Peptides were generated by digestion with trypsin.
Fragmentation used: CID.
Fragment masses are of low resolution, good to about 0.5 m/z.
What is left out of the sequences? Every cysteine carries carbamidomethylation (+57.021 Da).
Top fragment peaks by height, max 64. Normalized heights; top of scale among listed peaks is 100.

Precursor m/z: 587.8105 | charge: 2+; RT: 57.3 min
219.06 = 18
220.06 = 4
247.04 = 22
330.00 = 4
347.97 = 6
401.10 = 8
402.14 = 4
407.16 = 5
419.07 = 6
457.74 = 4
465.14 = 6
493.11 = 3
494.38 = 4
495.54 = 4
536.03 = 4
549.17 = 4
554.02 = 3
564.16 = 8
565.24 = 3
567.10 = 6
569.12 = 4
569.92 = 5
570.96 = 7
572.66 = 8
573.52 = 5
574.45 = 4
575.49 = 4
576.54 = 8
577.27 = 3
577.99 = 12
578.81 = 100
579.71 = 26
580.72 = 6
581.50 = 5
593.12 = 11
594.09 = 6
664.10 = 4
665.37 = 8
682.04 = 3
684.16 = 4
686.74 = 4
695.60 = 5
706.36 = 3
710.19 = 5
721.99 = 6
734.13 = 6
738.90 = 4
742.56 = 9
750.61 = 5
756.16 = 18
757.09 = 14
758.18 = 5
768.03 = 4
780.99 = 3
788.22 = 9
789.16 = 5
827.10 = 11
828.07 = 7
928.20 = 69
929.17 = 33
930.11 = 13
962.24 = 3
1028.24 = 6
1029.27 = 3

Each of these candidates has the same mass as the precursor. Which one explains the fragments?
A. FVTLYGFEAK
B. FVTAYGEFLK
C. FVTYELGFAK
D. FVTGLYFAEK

B, namely FVTAYGEFLK. Count of matched b and y ions: 8 for A, 12 for B, 7 for C and 8 for D.

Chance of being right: 0.99
Peak annotations: 219.06 a2; 247.04 b2; 330.00 b3-H2O; 347.97 b3; 401.10 b4-H2O; 407.16 y3; 419.07 b4; 536.03 y4; 564.16 b5-H2O; 565.24 b5-H2O M+1; 578.81 precursor-H2O++; 593.12 y5; 756.16 y6; 768.03 b7; 827.10 y7; 828.07 y7 M+1; 928.20 y8; 929.17 y8 M+1; 1028.24 b9; 1029.27 b9 M+1